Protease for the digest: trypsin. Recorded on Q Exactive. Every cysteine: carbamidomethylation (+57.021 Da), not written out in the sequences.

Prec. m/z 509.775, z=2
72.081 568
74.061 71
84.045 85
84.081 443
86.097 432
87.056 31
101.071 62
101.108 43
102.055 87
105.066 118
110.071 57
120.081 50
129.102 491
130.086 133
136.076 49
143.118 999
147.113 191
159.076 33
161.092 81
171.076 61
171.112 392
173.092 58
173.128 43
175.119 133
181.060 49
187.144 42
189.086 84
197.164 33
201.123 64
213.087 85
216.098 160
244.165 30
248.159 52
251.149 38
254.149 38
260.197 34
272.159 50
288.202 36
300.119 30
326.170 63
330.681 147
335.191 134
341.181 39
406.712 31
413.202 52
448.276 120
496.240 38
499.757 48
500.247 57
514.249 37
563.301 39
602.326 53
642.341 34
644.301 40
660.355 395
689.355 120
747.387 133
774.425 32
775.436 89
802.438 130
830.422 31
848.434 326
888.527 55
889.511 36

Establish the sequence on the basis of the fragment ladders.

The precursor sits at m/z 509.775 with charge 2+, so the neutral mass is 1017.535 Da.

Here is the y series, read from the C-terminus and starting from water plus a proton (19.018):
y1 147.113: +128.095 = K
y2 248.159: +101.046 = T
y3 335.191: +87.032 = S
y4 448.276: +113.085 = L/I
y5 563.301: +115.025 = D
y6 660.355: +97.054 = P
y7 747.387: +87.032 = S
y8 848.434: +101.047 = T
MH+ - last y ion: 170.11 = possibly A + V, or G + L/I

b ladder, starting at 1.007 for a proton, read from the N-terminus:
b2 171.112: +170.105 = possibly A + V, or G + L/I
b3 272.159: +101.047 = T

These steps get as far as [170.105 Da]TSPDLSTK, leaving the gaps open. Mass does not tell L from I, so L stands for either.

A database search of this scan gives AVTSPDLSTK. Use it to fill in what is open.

170.105 = AV (calculated 170.106)
The whole peptide comes to 1017.534 Da, against 1017.535 measured.

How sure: 99%
Fragment annotation: 147.11 (y1); 248.16 (y2); 335.19 (y3); 448.28 (y4); 563.30 (y5); 660.36 (y6); 330.68 (y6²⁺); 747.39 (y7); 848.43 (y8); 171.11 (b2); 272.16 (b3); 129.10 (y1-H2O); 130.09 (y1-NH3); 642.34 (y6-H2O); 830.42 (y8-H2O); 254.15 (b3-H2O); 341.18 (b4-H2O); 143.12 (a2); 244.17 (a3); 161.09 (int(TS-CO)); 171.08 (int(TS-H2O)); 173.13 (int(VT-CO)); 189.09 (int(TS)); 201.12 (int(VT)); 213.09 (int(PD)); 300.12 (int(SPD)); 326.17 (int(PDL)); 413.20 (int(SPDL)); 514.25 (int(PDLST)); 72.08 (imm V); 74.06 (imm T); 84.08 (imm K-NH3); 86.10 (imm L/I); 101.11 (imm K)